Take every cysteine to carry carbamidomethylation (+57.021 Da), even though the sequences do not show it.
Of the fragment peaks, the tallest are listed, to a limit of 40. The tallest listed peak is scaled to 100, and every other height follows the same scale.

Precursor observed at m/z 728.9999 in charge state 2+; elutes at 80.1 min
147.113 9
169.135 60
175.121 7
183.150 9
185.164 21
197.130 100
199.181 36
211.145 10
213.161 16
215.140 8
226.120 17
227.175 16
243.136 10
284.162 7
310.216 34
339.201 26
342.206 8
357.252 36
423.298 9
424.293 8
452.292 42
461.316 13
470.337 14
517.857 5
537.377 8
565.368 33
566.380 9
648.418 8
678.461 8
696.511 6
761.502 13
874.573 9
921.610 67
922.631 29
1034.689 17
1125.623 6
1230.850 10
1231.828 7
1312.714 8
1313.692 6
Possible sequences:
#1 ILPVLPQLIIPIK 0.99
Chemical formula: C73H129N15O15 | Error: +4.1 ppm | From protein: Parkin coregulated gene protein (PACRG, Q96M98) | Residues: 142-154 | Organism: Homo sapiens | Measured neutral mass: 1455.985 Da | Order not fixed by the main ion series: P3-V4, P6-Q7, P11-I12
Fragment matches: y1 (147.11); a2 (199.18); b2 (227.18); int LPV (310.22); y3 (357.25); b4 (423.30); y8^2 (461.32); y4 (470.34); y9^2 (517.86); y6 (696.51); b7 (761.50); b8 (874.57); y8 (921.61); y9 (1034.69)

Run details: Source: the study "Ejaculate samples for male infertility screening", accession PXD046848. Source species: Homo sapiens. Digest: trypsin. The peptides were measured on Q Exactive HF.